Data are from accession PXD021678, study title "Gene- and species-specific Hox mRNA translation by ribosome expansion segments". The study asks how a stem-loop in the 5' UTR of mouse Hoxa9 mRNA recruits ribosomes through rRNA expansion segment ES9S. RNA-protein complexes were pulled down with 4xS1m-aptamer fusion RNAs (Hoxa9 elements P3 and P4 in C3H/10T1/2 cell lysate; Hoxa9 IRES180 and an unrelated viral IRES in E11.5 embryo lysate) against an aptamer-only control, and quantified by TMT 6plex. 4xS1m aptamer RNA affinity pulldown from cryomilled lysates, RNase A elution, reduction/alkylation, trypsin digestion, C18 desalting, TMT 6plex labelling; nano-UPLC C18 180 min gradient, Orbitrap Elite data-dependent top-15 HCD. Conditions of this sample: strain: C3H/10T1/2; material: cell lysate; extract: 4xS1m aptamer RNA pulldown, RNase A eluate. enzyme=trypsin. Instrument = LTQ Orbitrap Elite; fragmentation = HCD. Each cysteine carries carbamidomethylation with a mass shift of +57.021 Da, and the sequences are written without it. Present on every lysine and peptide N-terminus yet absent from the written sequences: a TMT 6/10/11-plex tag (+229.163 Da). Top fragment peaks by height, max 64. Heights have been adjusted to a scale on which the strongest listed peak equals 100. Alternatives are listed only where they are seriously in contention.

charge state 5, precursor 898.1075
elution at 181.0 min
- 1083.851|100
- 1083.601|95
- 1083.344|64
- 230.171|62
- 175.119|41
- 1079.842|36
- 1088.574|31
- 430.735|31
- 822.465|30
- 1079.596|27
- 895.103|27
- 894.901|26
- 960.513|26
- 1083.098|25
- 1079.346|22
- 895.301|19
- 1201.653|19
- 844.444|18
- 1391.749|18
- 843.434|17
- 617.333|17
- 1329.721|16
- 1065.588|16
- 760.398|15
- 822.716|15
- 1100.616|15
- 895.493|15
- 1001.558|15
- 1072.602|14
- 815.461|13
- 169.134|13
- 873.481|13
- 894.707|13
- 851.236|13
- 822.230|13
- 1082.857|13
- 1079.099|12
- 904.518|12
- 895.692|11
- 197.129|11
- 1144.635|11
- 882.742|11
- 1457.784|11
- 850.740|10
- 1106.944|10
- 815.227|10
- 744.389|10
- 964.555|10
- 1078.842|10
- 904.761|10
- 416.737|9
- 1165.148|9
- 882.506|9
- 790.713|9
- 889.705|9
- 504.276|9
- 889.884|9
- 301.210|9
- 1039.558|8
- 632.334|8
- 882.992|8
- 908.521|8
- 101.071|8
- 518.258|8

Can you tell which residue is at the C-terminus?
Arginine [R].

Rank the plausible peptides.
ACGVSRPVIACSVTIKEGSQLKQQIQSIQQSIER
Confidence: almost certain, 99%

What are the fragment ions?
y(1)	175.119
y(4)	504.276
y(5)	632.334
y(6)	760.398
y(7)	873.481
y(8)	960.513
y(9)	1088.574
y(10)	1201.653
y(11)	1329.721
y(12)	1457.784
y(14)^2	964.555
y(17)^2	1100.616
y(18)^2	1165.148
b(1)	301.210
b(3)	518.258
b(4)	617.333
b(6)^2	430.735
b(12)^2	744.389
b(14)^2	844.444
b(16)^2	1079.596
b(6)-NH3	843.434
b(8)-NH3	1039.558
precursor-NH3^5	894.707
immonium Q	101.071
whole tag	230.171
precursor-NH3^5 isotope	894.901
precursor-NH3^5 2nd isotope	895.103
precursor-NH3^5 3rd isotope	895.301

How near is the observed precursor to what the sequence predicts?
Since the calculated m/z is 898.1026, the error works out to +5.4 ppm.